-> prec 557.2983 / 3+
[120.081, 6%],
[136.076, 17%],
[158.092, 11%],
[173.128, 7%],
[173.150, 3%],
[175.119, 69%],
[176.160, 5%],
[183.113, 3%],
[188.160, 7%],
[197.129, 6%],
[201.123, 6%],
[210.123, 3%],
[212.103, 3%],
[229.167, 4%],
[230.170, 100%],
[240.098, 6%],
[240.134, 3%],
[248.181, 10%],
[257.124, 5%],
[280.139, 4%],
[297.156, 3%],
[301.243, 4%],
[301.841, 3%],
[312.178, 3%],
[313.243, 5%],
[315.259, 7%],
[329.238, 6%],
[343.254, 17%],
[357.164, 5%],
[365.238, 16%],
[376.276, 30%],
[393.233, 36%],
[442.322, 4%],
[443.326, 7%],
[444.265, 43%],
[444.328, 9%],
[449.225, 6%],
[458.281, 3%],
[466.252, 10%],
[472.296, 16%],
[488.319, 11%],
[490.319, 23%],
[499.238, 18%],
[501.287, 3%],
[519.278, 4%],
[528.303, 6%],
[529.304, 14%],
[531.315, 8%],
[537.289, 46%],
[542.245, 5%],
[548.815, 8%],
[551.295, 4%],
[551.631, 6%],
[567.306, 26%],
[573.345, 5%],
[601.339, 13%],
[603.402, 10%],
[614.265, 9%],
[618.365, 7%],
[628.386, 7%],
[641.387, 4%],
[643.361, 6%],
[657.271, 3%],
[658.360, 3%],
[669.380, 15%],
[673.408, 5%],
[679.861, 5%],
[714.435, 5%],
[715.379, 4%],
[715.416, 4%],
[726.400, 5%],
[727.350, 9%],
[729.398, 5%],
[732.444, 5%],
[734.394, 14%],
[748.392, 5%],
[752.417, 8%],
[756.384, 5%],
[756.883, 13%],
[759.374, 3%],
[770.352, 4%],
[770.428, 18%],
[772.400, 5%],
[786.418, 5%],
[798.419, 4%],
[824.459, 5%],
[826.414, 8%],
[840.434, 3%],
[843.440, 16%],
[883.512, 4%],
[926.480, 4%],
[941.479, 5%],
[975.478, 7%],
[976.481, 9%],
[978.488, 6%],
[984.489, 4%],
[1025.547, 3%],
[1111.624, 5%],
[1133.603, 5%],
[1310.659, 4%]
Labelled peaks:
175.119	y1 +R
312.178	y2 +H
466.252	y4 +PG
537.289	y5 +A
393.233	b1 +(+229.16)-Y
669.380	b3 +YI
770.428	b4 +T
883.512	b5 +I
1133.603	b7 +ID(+21.98)
748.392	b11^2+
158.092	y1-NH3
449.225	y4-NH3
657.271	y6-NH3
770.352	y7-NH3
984.489	y9-NH3
752.417	b4-H2O
365.238	a1
528.303	a2
641.387	a3
551.295	precursor-H2O^3+
551.631	precursor-NH3^3+
136.076	imm(Y)
230.170	whole tag
Sequence: (+229.16)-YYITIIDAPGHR + a sodium ion in place of a proton (+21.982 Da) (site open), 0.90
Measured neutral mass: 1668.873 Da

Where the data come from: The sample was obtained from Haliotis discus hannai. Experimental condition: run type: fraction series; material: cerebral ganglion; time of day: 00:00 (group D) and 12:00 (group L) mixed in TMT set. Protein digestion was performed with trypsin. Note that the data were acquired on LTQ FT with HCD fragmentation.